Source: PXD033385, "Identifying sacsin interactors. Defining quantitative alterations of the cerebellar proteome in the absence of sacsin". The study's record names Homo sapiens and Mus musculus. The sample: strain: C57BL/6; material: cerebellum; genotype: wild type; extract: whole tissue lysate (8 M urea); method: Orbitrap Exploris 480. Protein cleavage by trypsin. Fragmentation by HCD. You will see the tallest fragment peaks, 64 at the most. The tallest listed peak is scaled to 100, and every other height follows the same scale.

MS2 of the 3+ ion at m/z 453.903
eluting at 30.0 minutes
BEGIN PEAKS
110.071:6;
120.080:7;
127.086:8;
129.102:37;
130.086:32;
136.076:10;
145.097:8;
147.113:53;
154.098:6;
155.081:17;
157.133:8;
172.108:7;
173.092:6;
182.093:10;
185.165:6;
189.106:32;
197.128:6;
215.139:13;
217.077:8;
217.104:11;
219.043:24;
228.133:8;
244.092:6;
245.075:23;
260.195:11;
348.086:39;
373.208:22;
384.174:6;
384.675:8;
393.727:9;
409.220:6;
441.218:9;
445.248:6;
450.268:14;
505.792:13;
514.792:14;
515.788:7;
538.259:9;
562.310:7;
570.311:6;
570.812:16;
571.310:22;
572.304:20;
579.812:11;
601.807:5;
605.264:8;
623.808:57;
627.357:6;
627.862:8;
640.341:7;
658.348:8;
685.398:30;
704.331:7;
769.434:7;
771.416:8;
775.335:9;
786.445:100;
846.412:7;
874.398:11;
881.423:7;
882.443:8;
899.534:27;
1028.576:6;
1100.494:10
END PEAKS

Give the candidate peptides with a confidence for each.
* ICDEITGRVPEK, 0.99

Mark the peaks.
147.113: y1+, 373.208: y3+, 685.398: y6+, 786.445: y7+, 393.727: y7++, 899.534: y8+, 450.268: y8++, 1028.576: y9+, 514.792: y9++, 572.304: y10++, 623.808: y11++, 217.104: b2+, 129.102: y1-H2O+, 130.086: y1-NH3+, 189.106: a2+, 197.128: internal VP, 215.139: internal IT, 219.043: internal CD, 245.075: internal DE, 348.086: internal CDE